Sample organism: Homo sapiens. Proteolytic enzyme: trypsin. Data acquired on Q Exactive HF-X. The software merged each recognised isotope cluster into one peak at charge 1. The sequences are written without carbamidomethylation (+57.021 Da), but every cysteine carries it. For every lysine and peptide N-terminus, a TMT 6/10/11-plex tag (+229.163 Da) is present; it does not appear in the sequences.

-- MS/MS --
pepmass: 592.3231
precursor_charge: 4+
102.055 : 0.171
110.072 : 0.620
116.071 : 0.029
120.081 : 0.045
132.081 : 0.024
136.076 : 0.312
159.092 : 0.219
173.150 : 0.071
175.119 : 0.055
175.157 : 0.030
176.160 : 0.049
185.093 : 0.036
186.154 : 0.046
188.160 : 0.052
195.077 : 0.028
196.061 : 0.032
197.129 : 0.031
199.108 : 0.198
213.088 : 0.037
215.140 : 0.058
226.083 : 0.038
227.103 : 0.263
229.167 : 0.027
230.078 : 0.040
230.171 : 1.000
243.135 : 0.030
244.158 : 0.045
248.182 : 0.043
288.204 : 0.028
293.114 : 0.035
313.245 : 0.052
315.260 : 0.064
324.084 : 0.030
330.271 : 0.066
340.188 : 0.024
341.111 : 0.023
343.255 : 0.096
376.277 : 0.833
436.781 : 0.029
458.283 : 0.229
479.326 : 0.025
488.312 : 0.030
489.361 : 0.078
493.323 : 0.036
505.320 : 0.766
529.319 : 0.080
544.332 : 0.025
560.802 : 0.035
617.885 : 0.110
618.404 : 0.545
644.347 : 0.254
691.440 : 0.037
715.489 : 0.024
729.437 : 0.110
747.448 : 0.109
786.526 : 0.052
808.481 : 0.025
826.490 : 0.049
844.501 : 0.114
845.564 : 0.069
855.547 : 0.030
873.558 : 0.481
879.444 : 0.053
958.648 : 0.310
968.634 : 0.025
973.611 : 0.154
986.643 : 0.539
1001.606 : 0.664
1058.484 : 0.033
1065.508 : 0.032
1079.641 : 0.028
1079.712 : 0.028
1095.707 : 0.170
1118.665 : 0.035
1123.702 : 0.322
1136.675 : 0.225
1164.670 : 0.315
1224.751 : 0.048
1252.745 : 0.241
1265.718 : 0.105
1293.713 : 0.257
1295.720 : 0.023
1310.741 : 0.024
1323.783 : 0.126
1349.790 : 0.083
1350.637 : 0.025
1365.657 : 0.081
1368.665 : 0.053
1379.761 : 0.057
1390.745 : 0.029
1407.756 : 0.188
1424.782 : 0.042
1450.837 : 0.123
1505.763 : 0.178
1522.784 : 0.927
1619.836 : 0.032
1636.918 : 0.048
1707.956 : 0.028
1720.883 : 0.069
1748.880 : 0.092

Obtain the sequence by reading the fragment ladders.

Since the precursor at m/z 592.3231 has charge 4+, its neutral mass is 2365.263 Da.

y series, C-terminal end first, starting from the mass of water plus a proton (19.018):
y1 376.277: +357.259 = K(+229.16)
y2 505.320: +129.043 = E
y3 618.404: +113.084 = L/I
y4 747.448: +129.044 = E
y5 844.501: +97.053 = P
Interval from the last y ion to the full peptide (MH+): 1521.77 = residues not identified by this step

b ladder as read from the N-terminus, with a proton (1.007) as the base:
b1 343.255: +342.248 = L/I with the terminal +229.16
b2 458.283: +115.028 = D
b3 529.319: +71.036 = A
b4 644.347: +115.028 = D
b5 1001.606: +357.259 = K(+229.16)
b6 1164.670: +163.064 = Y
b7 1293.713: +129.043 = E
b8 1407.756: +114.043 = N
b9 1522.784: +115.028 = D
b10 1619.836: +97.052 = P
b11 1748.880: +129.044 = E
Interval from the last b ion to the full peptide (MH+ less H2O): 599.38 = residues not identified by this step

The matching peptide is LDADKYENDPELEK; 2365.262 Da is its calculated mass. Note that the steps do not separate L from I.

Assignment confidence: confident, 99%
Fragment annotation: 376.277 y1; 505.320 y2; 618.404 y3; 747.448 y4; 844.501 y5; 343.255 b1; 458.283 b2; 529.319 b3; 644.347 b4; 1001.606 b5; 1164.670 b6; 1293.713 b7; 1407.756 b8; 1522.784 b9; 1619.836 b10; 1748.880 b11; 244.158 y2-H2O^2; 729.437 y4-H2O; 826.490 y5-H2O; 1505.763 b9-NH3; 315.260 a1; 973.611 a5; 1136.675 a6; 1265.718 a7; 1379.761 a8; 1720.883 a11; 185.093 int. DP-CO; 199.108 int. PE-CO; 213.088 int. DP; 215.140 int. EL-CO; 227.103 int. PE; 230.078 int. ND; 243.135 int. EL; 293.114 int. YE; 340.188 int. PEL; 544.332 int. ADK; 102.055 immonium E; 136.076 immonium Y; 230.171 intact tag